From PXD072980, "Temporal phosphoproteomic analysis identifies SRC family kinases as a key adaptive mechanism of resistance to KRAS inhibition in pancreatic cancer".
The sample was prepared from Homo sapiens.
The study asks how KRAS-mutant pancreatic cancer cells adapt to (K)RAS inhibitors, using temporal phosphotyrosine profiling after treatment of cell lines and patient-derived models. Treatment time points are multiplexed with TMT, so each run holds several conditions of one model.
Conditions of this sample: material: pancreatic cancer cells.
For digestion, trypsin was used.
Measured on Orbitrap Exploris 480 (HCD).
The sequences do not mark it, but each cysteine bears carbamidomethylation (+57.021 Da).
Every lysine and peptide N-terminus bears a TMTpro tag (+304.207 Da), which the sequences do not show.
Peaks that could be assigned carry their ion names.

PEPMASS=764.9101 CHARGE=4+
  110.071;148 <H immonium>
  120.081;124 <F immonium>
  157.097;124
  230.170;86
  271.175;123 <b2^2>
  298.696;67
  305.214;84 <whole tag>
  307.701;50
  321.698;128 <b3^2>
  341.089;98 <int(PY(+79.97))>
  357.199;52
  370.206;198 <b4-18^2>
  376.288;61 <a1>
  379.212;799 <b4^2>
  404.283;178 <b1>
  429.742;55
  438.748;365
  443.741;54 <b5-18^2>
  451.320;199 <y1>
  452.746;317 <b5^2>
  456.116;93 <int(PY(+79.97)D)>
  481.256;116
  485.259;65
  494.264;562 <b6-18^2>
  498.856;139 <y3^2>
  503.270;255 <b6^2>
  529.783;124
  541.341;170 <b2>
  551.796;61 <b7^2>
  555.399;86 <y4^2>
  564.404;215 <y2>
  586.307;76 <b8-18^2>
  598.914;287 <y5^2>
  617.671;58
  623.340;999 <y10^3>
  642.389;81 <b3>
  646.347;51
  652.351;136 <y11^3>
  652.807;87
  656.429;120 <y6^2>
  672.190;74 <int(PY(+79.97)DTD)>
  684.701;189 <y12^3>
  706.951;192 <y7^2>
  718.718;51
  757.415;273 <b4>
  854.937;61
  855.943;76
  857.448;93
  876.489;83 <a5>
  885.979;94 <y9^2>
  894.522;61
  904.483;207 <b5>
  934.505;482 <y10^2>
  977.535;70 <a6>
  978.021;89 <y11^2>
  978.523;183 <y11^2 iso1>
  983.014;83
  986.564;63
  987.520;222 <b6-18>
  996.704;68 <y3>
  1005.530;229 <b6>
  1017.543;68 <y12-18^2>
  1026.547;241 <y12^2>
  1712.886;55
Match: VHTDFTPSPY(+79.97)DTDSLKIK
Conf.: low, 45%
Lower-ranked matches: VHTDFTPSPY(+79.97)DTDSLKLK - low, 45%; VHTDFTPS(+79.97)PYDTDSLKIK - very low, 10%
Measured neutral mass: 3055.611 Da